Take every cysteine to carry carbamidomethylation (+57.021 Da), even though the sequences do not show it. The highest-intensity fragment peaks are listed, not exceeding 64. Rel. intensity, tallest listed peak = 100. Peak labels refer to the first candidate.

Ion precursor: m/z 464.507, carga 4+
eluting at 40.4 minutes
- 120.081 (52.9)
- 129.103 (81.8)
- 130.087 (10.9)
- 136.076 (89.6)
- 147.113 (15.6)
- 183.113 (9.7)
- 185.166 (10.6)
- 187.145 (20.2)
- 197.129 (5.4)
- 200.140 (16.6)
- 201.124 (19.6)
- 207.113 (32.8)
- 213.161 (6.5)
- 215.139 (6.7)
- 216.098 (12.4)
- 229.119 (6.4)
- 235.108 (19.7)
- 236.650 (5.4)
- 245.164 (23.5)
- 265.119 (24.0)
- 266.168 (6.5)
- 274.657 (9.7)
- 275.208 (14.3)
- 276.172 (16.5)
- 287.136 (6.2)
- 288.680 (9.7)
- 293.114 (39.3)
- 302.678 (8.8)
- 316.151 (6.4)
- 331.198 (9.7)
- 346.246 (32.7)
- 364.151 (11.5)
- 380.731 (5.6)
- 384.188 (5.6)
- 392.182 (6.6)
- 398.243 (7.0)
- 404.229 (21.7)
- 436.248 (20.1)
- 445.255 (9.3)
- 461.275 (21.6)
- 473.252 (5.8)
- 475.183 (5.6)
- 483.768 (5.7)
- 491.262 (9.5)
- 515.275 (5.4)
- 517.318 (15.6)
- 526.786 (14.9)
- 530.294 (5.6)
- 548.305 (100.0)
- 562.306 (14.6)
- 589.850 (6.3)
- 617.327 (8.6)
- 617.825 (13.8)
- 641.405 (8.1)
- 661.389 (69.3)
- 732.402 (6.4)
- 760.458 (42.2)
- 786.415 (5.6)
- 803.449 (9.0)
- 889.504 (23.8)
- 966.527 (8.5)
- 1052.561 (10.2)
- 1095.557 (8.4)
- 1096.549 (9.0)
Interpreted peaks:
* 147.113 = y1 +K
* 275.208 = y2 +K
* 346.246 = y3 +A
* 461.275 = y4 +D
* 548.305 = y5 +S
* 274.657 = y5++
* 661.389 = y6 +L
* 331.198 = y6++
* 760.458 = y7 +V
* 380.731 = y7++
* 889.504 = y8 +E
* 445.255 = y8++
* 1052.561 = y9 +Y
* 526.786 = y9++
* 562.306 = y10++ +A
* 276.172 = b2 +FK
* 404.229 = b3 +Q
* 517.318 = b4 +I
* 302.678 = b5++ +S
* 732.402 = b6 +Q
* 803.449 = b7 +A
* 1095.557 = b9 +YE
* 129.103 = y1-H2O
* 130.087 = y1-NH3
* 530.294 = y5-H2O
* 436.248 = y8-H2O++
* 617.327 = y11-H2O++
* 617.825 = y11-NH3++
* 786.415 = b7-NH3
* 183.113 = int(IS-H2O)
* 185.166 = int(VL-CO)
* 200.140 = int(AK)
* 201.124 = int(IS)
* 207.113 = int(AY-CO)
* 213.161 = int(VL)
* 216.098 = int(SQ)
* 229.119 = int(EV)
* 235.108 = int(AY)
* 265.119 = int(YE-CO)
* 287.136 = int(SQA)
* 293.114 = int(YE)
* 316.151 = int(LSD)
* 364.151 = int(AYE)
* 392.182 = int(YEV)
* 120.081 = imm. F
* 136.076 = imm. Y
Shortlist:
1) FKQISQAYEVLSDAKK | 99%
Elemental formula: C84H135N21O26 | Calculated mass: 1853.9887 Da | Share of listed intensity explained: 87% | Protein: DnaJ homolog subfamily A member 1 (DNAJA1, P31689) | Location: 45-60 | Order not shown by the fragments: F1-K2

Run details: This one is from Homo sapiens. The peptides result from digestion with trypsin. Ions fragmented via HCD.